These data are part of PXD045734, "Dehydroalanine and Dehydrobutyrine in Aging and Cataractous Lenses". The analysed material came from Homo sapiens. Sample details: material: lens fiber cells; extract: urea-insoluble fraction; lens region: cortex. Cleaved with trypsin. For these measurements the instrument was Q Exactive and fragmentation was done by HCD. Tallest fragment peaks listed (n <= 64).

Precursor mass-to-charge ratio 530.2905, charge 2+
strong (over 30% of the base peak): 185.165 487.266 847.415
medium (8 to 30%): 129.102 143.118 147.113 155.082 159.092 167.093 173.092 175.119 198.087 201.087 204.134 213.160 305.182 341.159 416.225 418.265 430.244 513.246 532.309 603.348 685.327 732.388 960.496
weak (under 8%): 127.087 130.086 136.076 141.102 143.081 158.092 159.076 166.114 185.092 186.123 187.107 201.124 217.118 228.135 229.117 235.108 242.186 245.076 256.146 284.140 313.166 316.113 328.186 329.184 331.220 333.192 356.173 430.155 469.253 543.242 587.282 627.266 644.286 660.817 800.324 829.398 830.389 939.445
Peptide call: unassigned
Measured neutral mass: 1058.566 Da